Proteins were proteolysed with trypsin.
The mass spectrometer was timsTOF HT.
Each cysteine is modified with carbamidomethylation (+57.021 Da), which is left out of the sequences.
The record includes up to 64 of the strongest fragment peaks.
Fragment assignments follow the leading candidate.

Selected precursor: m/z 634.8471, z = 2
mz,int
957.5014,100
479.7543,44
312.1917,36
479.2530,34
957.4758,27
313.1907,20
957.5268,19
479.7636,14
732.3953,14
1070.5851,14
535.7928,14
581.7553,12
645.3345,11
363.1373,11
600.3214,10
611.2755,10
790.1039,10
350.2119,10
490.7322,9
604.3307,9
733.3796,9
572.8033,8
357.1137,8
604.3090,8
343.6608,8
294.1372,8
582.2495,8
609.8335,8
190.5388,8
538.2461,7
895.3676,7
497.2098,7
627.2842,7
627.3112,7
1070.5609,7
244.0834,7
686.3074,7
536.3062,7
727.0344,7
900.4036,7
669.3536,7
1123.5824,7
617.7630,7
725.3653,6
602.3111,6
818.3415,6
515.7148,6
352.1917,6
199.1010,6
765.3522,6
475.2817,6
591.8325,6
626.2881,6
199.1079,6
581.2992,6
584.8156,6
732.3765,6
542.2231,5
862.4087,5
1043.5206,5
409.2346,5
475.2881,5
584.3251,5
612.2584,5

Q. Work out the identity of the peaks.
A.
475.2881	y_4
604.3307	y_5 +E
732.3953	y_6 +Q
957.5014	y_8 +PQ
479.2530	y_8 2+
1070.5851	y_9 +I
535.7928	y_9 2+
584.3251	y_10 2+ +P
199.1079	b_2 +TP
312.1917	b_3 +I
611.2755	internal-PQQEQ

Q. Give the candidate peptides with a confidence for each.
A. TPIPQQEQISK
Confidence: 99%

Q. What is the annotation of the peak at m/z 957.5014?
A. The identity of the m/z 957.5014 peak is y_8: the last 8 residues (PQQEQISK), charge 1+.

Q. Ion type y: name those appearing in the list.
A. y4, y5, y6, y8, y9 and y10.

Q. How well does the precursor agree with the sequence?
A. Since the calculated m/z is 634.8459, the error works out to +1.9 ppm.

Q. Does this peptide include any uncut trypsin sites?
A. Count: 0.